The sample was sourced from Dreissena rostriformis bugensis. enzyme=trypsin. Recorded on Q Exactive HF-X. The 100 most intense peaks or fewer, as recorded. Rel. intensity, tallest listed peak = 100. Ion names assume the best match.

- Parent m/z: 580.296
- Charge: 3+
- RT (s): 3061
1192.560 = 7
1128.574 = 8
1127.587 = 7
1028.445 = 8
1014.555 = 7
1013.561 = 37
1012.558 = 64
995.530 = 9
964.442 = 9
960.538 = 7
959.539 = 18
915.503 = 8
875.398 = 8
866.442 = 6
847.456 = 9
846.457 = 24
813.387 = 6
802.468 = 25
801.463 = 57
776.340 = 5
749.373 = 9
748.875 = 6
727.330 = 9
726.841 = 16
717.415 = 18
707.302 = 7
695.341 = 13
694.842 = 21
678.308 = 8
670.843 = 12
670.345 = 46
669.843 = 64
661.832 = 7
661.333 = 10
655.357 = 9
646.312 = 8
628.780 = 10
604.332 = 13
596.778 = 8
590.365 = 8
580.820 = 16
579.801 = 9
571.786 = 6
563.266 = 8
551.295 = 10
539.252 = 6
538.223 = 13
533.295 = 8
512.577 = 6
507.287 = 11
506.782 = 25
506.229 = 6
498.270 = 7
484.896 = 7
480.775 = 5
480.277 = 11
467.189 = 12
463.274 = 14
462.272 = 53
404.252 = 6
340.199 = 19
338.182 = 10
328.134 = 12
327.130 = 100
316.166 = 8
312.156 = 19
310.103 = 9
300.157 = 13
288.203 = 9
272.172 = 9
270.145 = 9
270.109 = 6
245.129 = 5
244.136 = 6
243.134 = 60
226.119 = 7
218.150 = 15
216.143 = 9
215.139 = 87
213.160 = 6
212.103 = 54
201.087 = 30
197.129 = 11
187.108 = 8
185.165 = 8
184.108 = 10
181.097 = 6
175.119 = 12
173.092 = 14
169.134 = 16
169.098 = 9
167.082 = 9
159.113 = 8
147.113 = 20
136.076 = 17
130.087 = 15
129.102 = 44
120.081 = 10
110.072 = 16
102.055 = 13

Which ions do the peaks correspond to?
  147.113 y1
  218.150 y2
  462.272 y4
  590.365 y5
  801.463 y7
  915.503 y8
  1012.558 y9
  506.782 y9++
  1127.587 y10
  669.843 y12++
  748.875 y14++
  243.134 b2
  300.157 b3
  727.330 b7
  129.102 y1-H2O
  130.087 y1-NH3
  995.530 y9-NH3
  498.270 y9-NH3++
  661.333 y12-NH3++
  215.139 a2
  316.166 int PFA
  327.130 int PND
  340.199 int PNK
  538.223 int PNDPN
  551.295 int PNPNK
  655.357 int PNKPFA
  102.055 Imm-E
  120.081 Imm-F
  216.143 a2 13C
  244.136 b2 13C
  328.134 int PND 13C
  463.274 y4 13C
  507.287 y9++ 13C
  661.832 y12-NH3++ 13C
  670.345 y12++ 13C
  670.843 y12++ 13C2
  749.373 y14++ 13C
  802.468 y7 13C
  1013.561 y9 13C

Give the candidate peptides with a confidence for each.
1. IEGTPNDPNPNKPFAK (prob. 0.99)